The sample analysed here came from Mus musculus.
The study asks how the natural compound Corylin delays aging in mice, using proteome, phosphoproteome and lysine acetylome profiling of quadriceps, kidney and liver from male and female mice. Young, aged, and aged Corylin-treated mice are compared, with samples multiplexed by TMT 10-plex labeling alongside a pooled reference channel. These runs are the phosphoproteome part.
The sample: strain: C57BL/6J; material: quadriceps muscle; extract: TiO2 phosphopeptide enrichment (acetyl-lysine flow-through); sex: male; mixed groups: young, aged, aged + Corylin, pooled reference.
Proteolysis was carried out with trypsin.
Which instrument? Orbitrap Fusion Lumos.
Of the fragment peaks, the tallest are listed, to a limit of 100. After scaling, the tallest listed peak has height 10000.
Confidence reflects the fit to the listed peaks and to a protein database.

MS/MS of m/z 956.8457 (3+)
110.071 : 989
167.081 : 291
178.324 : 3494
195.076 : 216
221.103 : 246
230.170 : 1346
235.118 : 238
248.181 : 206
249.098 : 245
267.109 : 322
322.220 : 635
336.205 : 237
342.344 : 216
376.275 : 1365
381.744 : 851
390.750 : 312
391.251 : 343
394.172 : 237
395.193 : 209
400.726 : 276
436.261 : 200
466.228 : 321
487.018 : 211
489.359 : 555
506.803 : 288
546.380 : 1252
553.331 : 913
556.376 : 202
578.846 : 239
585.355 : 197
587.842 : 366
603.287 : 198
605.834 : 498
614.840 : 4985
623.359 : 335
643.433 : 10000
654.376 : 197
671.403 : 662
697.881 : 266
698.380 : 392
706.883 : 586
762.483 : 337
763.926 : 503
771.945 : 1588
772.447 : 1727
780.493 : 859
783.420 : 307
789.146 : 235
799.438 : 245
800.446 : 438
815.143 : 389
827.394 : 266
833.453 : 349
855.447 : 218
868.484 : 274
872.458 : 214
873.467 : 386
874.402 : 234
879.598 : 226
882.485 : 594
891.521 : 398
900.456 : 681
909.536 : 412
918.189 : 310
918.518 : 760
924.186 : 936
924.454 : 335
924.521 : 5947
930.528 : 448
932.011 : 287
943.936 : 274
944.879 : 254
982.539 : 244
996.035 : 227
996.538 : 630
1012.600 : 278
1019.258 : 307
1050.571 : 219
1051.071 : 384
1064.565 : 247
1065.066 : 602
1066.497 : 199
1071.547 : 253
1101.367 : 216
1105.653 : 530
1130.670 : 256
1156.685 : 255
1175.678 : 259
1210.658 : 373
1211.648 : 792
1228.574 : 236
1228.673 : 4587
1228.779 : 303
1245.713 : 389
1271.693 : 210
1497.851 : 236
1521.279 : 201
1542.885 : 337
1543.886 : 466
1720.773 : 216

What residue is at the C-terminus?
Lysine, written K.

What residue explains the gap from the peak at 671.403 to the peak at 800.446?
The spacing comes out at 129.043. That corresponds to glutamate (E), residue mass 129.043.

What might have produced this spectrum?
[TMT6plex]-LGRDEVLTDPSLAS[Phospho]PVEHPGLK[TMT6plex]
Estimated confidence: secure

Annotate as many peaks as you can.
110.071 immonium H, 230.170 whole tag, 235.118 internal-HP, 249.098 internal-EH-18, 267.109 internal-EH, 322.220 y4(2+), 336.205 b4(2+), 376.275 y1, 390.750 y5(2+), 400.726 b5(2+), 489.359 y2, 506.803 b7(2+), 546.380 y3, 553.331 y8(2+), 556.376 b3, 587.842 y9-98(2+), 605.834 b9-18(2+), 614.840 b9(2+), 623.359 y10-98(2+), 643.433 y4, 654.376 b4-17, 671.403 b4, 697.881 b11-18(2+), 698.380 b11-18(2+) isotope, 706.883 b11(2+), 771.945 y13-98(2+), 772.447 a5, 780.493 y5, 783.420 b5-17, 800.446 b5, 833.453 b14-98(2+), 882.485 b6-17, 891.521 y6-18, 909.536 y6, 924.186 parent-98(3+), 996.035 b17-98(2+), 1012.600 b7, 1050.571 y18-98(2+), 1051.071 y18-98(2+) isotope, 1064.565 b18-98(2+), 1065.066 b18-98(2+) isotope, 1105.653 y8, 1210.658 b9-18, 1211.648 b9-17, 1228.673 b9, 1245.713 y10-98, 1542.885 y13-98, 1543.886 y13-98 isotope

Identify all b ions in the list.
b3, b4, b5, b7, b9 and b11.